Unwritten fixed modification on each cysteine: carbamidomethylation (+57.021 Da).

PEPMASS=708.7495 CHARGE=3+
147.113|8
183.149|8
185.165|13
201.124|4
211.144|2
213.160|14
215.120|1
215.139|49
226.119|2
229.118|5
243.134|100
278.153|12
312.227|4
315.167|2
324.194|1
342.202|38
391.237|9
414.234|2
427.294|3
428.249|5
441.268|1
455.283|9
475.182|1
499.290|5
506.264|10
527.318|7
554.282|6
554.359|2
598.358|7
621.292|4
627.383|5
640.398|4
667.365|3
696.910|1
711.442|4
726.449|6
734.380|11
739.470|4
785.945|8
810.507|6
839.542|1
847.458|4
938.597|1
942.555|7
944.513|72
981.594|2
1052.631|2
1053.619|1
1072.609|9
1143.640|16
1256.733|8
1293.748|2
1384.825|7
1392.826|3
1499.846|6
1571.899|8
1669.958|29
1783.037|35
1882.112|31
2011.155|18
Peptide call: IEVLVADKLAKPIIDDIMK
Probability correct: 99%
Mass error: -0.4 ppm
Bonds covered: 18 of 18
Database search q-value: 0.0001
Protein match: Nitrogen regulatory protein P-II (NVIE_014570, A0A060HJJ5)
Protein positions: 63-81
Protein's organism: Nitrososphaera viennensis
Observed mass: 2123.227 Da
Fragment ions: y1 +K 147.113, y2 +M 278.153, y3 +I 391.237, y4 +D 506.264, y5 +D 621.292, y6 +I 734.380, y7 +I 847.458, y8 +P 944.513, y9 +K 1072.609, y10 +A 1143.640, y11 +L 1256.733, y12 +K 1384.825, y13 +D 1499.846, y14^2 +A 785.945, y15 +V 1669.958, y16 +L 1783.037, y17 +V 1882.112, y18 +E 2011.155, b2 +IE 243.134, b3 +V 342.202, b4 +L 455.283, b5 +V 554.359, b9 981.594, b10 +A 1052.631, b3-H2O 324.194, a2 215.139, a4 427.294, internal PI-CO 183.149, internal VL-CO 185.165, internal EV-CO 201.124, internal PI 211.144, internal VL 213.160, internal EV 229.118, internal VLV 312.227, internal ADK 315.167, internal VADK 414.234, internal ADKL 428.249, internal EVLV 441.268, internal DDIM 475.182, internal PIIDD 554.282, internal PIIDDI 667.365

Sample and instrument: Taxonomy: Nitrososphaera viennensis EN76. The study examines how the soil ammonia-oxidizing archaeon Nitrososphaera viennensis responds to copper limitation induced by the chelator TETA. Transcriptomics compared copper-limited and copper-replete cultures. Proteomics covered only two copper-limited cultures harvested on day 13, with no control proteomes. Sample conditions: strain: EN76; material: cells; treatment: copper limitation (TETA chelator); time: 13 days; extract: TRIzol protein extract. Cleavage enzyme: trypsin. Which instrument? Q Exactive Plus. The peak lists were processed by MaxQuant, which moves fragments of known charge to their 1+ m/z.